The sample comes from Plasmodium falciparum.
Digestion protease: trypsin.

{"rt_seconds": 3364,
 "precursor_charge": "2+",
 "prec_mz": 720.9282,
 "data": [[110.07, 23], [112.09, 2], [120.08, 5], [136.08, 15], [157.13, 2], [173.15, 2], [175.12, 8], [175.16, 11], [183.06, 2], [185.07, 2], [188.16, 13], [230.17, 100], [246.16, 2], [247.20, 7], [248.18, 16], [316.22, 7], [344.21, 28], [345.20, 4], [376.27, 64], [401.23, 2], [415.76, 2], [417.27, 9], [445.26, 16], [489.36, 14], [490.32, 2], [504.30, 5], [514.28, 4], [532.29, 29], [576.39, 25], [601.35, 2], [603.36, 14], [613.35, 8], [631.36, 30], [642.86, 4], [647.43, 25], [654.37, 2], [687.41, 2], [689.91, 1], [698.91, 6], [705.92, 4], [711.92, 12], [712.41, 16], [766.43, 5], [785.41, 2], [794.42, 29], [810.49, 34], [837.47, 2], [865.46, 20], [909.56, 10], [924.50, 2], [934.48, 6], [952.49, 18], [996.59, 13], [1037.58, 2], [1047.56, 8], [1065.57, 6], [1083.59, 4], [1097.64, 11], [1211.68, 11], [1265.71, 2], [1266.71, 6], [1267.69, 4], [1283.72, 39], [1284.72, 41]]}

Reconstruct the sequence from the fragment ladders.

Precursor neutral mass is 1439.842 Da (m/z 720.9282, charge state 2+).

The y ions, taken from the C-terminus, build up from water plus a proton (19.018):
y1 376.27: +357.25 = K(+229.16)
y2 489.36: +113.09 = L/I
y3 576.39: +87.03 = S
y4 647.43: +71.04 = A
y5 810.49: +163.06 = Y
y6 909.56: +99.07 = V
y7 996.59: +87.03 = S
y8 1097.64: +101.05 = T
MH+ - last y ion: 343.21 = N with the terminal +229.16

In the b series, reading runs from the N-terminus and begins at a proton (1.007):
b1 344.21: +343.20 = N with the terminal +229.16
b2 445.26: +101.05 = T
b3 532.29: +87.03 = S
b4 631.36: +99.07 = V
b5 794.42: +163.06 = Y
b6 865.46: +71.04 = A
b7 952.49: +87.03 = S
b8 1065.57: +113.08 = L/I
Final b -> MH+ less water: 357.27 = K(+229.16)

The peptide comes out as (tmt)-NTSVYASIK(tmt), calculated mass 1439.839 Da. The mass differences alone cannot distinguish L from I.

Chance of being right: 0.99
Matched peaks: 376.27 (y(1) +K(tmt)), 489.36 (y(2) +I), 576.39 (y(3) +S), 647.43 (y(4) +A), 810.49 (y(5) +Y), 909.56 (y(6) +V), 996.59 (y(7) +S), 1097.64 (y(8) +T), 344.21 (b(1) +(tmt)-N), 445.26 (b(2) +T), 532.29 (b(3) +S), 631.36 (b(4) +V), 794.42 (b(5) +Y), 865.46 (b(6) +A), 952.49 (b(7) +S), 1065.57 (b(8) +I), 514.28 (b(3)-H2O), 613.35 (b(4)-H2O), 934.48 (b(7)-H2O), 1047.56 (b(8)-H2O), 316.22 (a(1)), 417.27 (a(2)), 504.30 (a(3)), 603.36 (a(4)), 766.43 (a(5)), 837.47 (a(6)), 924.50 (a(7)), 1037.58 (a(8)), 711.92 (precursor-H2O²⁺), 712.41 (precursor-NH3²⁺), 136.08 (Imm-Y), 230.17 (whole tag)